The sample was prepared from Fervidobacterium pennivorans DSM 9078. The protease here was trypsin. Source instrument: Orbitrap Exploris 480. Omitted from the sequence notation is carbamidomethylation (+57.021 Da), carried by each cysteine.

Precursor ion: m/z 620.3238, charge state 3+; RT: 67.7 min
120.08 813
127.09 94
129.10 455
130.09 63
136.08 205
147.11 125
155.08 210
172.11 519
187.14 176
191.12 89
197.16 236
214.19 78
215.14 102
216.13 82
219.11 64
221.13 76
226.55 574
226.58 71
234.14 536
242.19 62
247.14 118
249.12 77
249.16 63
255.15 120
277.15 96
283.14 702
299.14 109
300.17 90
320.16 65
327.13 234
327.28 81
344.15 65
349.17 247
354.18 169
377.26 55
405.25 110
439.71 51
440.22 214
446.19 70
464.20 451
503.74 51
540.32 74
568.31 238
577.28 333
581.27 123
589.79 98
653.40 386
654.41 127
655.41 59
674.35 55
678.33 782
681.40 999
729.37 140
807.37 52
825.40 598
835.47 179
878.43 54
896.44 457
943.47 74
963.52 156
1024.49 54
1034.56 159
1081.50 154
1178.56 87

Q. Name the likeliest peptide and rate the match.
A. KIYYIPGQAFTIDDSK
Match confidence: very high

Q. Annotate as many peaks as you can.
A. y1 = 147.11, y2 = 234.14, y3 = 349.17, y4 = 464.20, y5 = 577.28, y6 = 678.33, y7 = 825.40, y8 = 896.44, y9 = 1024.49, y10 = 1081.50, y11 = 1178.56, y11++ = 589.79, b2 = 242.19, b3 = 405.25, b4 = 568.31, b5 = 681.40, b7 = 835.47, b8 = 963.52, b9 = 1034.56, y1-H2O = 129.10, y1-NH3 = 130.09, y2-H2O = 216.13, y4-H2O = 446.19, y8-H2O = 878.43, y8-H2O++ = 439.71, y9-H2O++ = 503.74, y11-NH3++ = 581.27, a2 = 214.19, a3 = 377.26, a4 = 540.32, a5 = 653.40, int(PG-CO) = 127.09, int(PG) = 155.08, int(TI-CO) = 187.14, int(AF-CO) = 191.12, int(TI) = 215.14, int(AF) = 219.11, int(FT-CO) = 221.13, int(FT) = 249.12, int(IY-CO) = 249.16, int(IY) = 277.15, int(PGQ) = 283.14, int(YY-CO) = 299.14, int(AFT) = 320.16, int(YY) = 327.13, int(PGQA) = 354.18, int(IYY) = 440.22, Imm-F = 120.08, Imm-Y = 136.08

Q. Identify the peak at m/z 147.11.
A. m/z 147.11 = y1; the last residue (K), charge 1+.

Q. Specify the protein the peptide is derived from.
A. Transcriptional regulator with HTH domain and aminotransferase domain (Ferpe_0343, H9UAE1), residues 359 to 374.

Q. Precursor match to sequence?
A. Calc. m/z 620.3244, error -0.9 ppm.